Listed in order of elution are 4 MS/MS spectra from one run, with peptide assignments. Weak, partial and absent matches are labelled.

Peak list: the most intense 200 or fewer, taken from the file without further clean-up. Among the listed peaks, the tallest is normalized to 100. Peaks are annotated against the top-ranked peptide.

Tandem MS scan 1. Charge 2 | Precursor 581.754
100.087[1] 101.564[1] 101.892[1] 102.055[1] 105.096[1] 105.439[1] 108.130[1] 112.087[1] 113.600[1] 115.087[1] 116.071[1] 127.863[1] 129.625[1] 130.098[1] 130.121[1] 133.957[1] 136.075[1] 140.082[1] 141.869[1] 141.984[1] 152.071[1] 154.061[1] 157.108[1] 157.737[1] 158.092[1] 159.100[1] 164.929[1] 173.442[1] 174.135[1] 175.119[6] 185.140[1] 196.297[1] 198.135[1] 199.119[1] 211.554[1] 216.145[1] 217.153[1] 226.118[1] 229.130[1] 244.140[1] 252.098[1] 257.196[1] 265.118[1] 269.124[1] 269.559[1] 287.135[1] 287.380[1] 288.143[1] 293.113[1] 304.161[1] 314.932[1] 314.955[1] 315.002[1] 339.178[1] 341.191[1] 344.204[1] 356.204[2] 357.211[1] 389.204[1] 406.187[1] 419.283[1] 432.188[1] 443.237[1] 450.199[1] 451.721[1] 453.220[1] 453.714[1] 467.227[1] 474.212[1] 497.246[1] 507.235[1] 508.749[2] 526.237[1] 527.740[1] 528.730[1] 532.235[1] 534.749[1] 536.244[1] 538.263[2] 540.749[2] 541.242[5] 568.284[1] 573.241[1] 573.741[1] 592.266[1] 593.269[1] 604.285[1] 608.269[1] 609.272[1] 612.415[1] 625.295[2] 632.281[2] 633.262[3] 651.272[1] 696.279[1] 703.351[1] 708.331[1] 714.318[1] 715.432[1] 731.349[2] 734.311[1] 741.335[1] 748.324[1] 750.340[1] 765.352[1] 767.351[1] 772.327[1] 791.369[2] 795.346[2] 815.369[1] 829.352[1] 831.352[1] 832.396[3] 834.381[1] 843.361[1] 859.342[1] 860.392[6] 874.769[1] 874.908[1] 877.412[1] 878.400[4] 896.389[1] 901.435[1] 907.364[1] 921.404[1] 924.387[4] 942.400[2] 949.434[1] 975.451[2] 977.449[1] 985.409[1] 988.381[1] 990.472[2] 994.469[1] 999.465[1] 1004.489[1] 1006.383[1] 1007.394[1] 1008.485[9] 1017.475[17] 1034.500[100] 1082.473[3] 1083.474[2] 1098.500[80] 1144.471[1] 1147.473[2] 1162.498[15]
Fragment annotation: 102.06 [immonium E] | 112.09 [immonium R-NH3] | 136.08 [immonium Y] | 157.11 [y1-H2O] | 158.09 [y1-NH3] | 175.12 [y1] | 216.15 [a2] | 244.14 [b2] | 269.12 [y4-NH3 2+] | 287.14 [y2-NH3] | 304.16 [y2] | 450.20 [y3-NH3] | 467.23 [y3] | 536.24 [y4-H2O] | 573.24 [precursor-NH3 2+] | 573.74 [precursor-NH3 2+ isotope] | 632.28 [b6-CH4SO] | 696.28 [b6] | 795.35 [b7-CH4SO] | 831.35 [a7] | 859.34 [b7] | 924.39 [b8-CH4SO] | 942.40 [y8-CH4SO] | 988.38 [b8] | 1006.38 [y8] | 1007.39 [y8 isotope] | 1162.50 [precursor]
Ranked matches: {"RSMM[+15.9949]SSYER": "less likely", "RSM[+15.9949]MSSYER": "less likely"}
Localization is not certain.

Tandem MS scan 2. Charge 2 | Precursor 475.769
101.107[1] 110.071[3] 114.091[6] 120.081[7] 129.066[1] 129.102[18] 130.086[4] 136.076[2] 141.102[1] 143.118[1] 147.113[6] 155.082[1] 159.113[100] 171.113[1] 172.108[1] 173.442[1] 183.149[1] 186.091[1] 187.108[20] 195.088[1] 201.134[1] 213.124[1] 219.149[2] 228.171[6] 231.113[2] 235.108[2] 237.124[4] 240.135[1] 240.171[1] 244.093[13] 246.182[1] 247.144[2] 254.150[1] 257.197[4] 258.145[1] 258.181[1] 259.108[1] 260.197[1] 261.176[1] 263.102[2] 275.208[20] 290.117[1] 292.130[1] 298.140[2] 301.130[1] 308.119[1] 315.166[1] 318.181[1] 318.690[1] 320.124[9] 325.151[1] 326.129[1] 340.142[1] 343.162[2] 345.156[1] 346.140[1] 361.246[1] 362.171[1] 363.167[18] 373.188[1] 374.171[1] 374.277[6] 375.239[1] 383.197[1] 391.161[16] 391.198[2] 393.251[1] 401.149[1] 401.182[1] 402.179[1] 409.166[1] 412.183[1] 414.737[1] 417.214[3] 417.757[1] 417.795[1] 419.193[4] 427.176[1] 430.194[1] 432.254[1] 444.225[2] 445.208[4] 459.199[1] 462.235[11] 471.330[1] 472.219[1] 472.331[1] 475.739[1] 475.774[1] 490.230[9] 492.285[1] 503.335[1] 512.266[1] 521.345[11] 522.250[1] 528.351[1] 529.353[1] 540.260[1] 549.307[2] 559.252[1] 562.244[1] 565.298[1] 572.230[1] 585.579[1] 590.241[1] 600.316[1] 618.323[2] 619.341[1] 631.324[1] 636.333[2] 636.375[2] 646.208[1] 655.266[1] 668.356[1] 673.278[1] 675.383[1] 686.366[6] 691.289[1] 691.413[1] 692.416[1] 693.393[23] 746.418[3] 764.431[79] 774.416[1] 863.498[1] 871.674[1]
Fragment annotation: 101.11 [immonium K] | 120.08 [immonium F] | 129.07 [internal AG] | 129.10 [y1-H2O] | 130.09 [y1-NH3] | 143.12 [internal VA-CO] | 147.11 [y1] | 159.11 [a2] | 171.11 [internal VA] | 187.11 [b2] | 219.15 [internal FV-CO] | 228.17 [internal VK] | 235.11 [internal DF-CO] | 240.14 [b3-H2O] | 244.09 [internal AGD] | 247.14 [internal FV] | 257.20 [y2-H2O] | 258.15 [b3] | 258.18 [y2-NH3] | 261.18 [y4 2+] | 263.10 [internal DF] | 275.21 [y2] | 315.17 [b4] | 318.69 [y5 2+] | 320.12 [internal GDF] | 343.16 [internal VAGD] | 362.17 [internal DFV] | 374.28 [y3] | 375.24 [internal FVK] | 391.16 [internal AGDF] | 412.18 [b5-H2O] | 419.19 [internal GDFV] | 430.19 [b5] | 432.25 [y8 2+] | 503.34 [y4-H2O] | 521.35 [y4] | 559.25 [b6-H2O] | 619.34 [y5-NH3] | 636.38 [y5] | 675.38 [y6-H2O] | 693.39 [y6] | 746.42 [y7-H2O] | 764.43 [y7] | 863.50 [y8]
Ranked matches: {"SVAGDFVKK": "almost certain"}
Modified residues: none
Calculated mass: 949.5233 Da
Bonds covered: 8 of 8
Further peaks fit a co-eluting peptide: TYHGMTLK, charge 2, m/z 475.74; its peaks: 260.20 [y2] | 361.25 [y3] | 402.18 [b3] | 459.20 [b4] | 492.29 [y4] | 549.31 [y5] | 590.24 [b5] | 686.37 [y6] | 691.29 [b6]

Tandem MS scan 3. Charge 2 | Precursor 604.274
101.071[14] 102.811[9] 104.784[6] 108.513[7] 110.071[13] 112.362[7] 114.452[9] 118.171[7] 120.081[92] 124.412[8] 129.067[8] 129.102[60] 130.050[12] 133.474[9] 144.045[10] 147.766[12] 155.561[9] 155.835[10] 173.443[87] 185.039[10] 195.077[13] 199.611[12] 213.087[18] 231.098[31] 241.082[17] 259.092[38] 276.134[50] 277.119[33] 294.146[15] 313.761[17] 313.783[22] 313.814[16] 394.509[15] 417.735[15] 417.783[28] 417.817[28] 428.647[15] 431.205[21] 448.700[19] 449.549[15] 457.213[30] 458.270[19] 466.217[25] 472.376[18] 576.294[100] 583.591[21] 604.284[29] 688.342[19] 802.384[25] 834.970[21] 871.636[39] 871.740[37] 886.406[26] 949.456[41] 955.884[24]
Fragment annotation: 101.07 [immonium Q] | 110.07 [immonium H] | 120.08 [immonium F] | 231.10 [a2] | 241.08 [b2-H2O] | 259.09 [b2] | 276.13 [y2-H2O] | 277.12 [y2-NH3] | 294.15 [y2] | 431.21 [y3] | 448.70 [b7-H2O 2+] | 688.34 [y5] | 802.38 [y6] | 949.46 [y7]
Ranked matches: {"EEFNKEHQF": "almost certain"}
Modified residues: none
Calculated mass: 1206.5306 Da
Bonds covered: 5 of 8

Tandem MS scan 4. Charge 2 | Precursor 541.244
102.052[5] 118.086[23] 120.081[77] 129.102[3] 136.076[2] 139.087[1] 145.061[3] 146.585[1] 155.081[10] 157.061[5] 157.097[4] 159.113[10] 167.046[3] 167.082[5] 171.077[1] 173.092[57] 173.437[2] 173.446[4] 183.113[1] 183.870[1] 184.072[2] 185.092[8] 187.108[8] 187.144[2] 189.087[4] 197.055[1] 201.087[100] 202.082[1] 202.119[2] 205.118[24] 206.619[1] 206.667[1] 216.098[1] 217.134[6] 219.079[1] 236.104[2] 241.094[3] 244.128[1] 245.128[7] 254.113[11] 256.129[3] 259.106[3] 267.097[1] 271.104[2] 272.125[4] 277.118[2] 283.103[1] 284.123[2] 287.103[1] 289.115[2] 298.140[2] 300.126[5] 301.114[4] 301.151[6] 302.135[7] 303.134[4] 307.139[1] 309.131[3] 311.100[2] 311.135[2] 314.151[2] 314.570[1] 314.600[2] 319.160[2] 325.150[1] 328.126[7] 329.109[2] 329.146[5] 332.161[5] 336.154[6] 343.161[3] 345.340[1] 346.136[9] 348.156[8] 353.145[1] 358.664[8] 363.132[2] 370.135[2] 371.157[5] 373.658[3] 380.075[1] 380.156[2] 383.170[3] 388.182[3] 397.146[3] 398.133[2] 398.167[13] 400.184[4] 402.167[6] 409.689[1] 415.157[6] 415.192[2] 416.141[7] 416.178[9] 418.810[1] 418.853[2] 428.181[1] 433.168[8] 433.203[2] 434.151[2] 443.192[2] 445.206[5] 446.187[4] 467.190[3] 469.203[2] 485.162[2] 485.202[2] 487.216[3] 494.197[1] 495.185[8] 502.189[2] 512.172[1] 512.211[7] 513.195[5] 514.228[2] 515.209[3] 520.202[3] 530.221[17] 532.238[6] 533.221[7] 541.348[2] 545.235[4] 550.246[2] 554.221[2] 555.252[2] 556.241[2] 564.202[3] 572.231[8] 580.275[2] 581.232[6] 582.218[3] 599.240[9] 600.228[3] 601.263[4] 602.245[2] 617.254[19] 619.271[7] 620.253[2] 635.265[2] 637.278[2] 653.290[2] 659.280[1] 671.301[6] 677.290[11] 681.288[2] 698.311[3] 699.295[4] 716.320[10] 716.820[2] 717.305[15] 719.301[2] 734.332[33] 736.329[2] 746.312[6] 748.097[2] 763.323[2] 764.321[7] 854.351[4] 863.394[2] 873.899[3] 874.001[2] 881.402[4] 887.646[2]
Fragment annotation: 118.09 [y1] | 120.08 [immonium F] | 145.06 [internal SG] | 157.10 [internal PS-CO] | 167.08 [internal PS-H2O] | 173.09 [a2] | 184.07 [internal SN-H2O] | 185.09 [internal PS] | 187.11 [y2-H2O] | 201.09 [b2] | 202.08 [internal SN] | 205.12 [y2] | 217.13 [internal FP-CO] | 241.09 [internal GSN-H2O] | 245.13 [internal FP] | 254.11 [internal PSS-H2O] | 259.11 [internal GSN] | 271.10 [internal SNS-H2O] | 272.13 [internal PSS] | 277.12 [internal EF] | 289.12 [internal SNS] | 301.15 [y3-H2O] | 302.14 [y3-NH3] | 314.15 [internal FPS-H2O] | 319.16 [y3] | 329.15 [internal PSSG] | 332.16 [internal FPS] | 346.14 [internal SGSN] | 348.16 [b3] | 388.18 [y4-H2O] | 416.18 [internal PSSGS] | 445.21 [b4] | 446.19 [y5-NH3] | 514.23 [b5-H2O] | 530.22 [internal PSSGSN] | 532.24 [b5] | 533.22 [y6-NH3] | 550.25 [y6] | 601.26 [b6-H2O] | 619.27 [b6] | 620.25 [y7-NH3] | 637.28 [y7] | 716.32 [y8-H2O] | 717.31 [y8-NH3] | 734.33 [y8] | 763.32 [b8] | 863.39 [y9-H2O] | 881.40 [y9]
Ranked matches: {"AEFPSSGSNSV": "almost certain"}
Modified residues: none
Calculated mass: 1080.4724 Da
Bonds covered: 8 of 10

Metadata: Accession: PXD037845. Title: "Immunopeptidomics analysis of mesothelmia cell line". Sample source (organism): Homo sapiens. Undigested sample; no protease applied. What were the spectra measured on? Orbitrap Fusion.